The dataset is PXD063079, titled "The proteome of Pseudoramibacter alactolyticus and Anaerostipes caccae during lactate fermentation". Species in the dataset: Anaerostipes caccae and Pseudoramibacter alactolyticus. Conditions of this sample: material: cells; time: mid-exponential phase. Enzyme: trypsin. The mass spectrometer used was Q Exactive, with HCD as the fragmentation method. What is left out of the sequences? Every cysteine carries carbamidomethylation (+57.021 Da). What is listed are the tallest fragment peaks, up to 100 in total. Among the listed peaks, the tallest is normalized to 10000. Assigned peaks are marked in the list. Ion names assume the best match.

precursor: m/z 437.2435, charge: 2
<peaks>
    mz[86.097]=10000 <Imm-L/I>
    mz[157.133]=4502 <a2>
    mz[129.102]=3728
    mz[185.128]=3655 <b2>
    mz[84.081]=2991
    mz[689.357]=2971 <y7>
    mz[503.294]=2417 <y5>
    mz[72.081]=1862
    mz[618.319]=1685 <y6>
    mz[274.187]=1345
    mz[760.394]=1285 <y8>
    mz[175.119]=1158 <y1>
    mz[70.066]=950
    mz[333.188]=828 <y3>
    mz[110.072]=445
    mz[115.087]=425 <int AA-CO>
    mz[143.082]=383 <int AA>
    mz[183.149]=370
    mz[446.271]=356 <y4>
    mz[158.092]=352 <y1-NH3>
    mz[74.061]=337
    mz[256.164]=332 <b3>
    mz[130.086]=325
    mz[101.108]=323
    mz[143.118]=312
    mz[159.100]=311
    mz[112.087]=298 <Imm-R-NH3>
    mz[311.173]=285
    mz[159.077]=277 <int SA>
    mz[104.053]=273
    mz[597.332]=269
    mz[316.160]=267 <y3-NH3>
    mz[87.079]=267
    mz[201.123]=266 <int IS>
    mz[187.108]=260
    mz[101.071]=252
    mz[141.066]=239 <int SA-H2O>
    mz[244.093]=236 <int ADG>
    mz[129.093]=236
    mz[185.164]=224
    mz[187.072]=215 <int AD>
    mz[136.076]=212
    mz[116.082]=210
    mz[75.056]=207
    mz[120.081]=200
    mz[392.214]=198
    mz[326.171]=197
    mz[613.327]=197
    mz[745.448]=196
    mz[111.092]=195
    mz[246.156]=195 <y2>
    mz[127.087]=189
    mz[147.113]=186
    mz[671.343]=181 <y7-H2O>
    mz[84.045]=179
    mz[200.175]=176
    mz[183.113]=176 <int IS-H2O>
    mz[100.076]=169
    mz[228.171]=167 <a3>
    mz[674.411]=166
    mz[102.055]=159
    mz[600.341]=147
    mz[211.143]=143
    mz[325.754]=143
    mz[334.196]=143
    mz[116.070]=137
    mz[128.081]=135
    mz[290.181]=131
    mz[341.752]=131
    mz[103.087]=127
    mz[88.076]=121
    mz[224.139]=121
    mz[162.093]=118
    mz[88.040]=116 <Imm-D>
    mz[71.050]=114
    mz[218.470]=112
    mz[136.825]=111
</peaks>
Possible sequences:
#1 LAADGISAR, probability 0.99
Mods: none
Precursor error: +1.0 ppm
Share of listed intensity explained: 62%
From protein: Transketolase, pyridine binding domain protein (HMP0721_1322, E6MH37)
Organism: Pseudoramibacter alactolyticus
Observed mass: 872.472 Da
Order taken from the database: none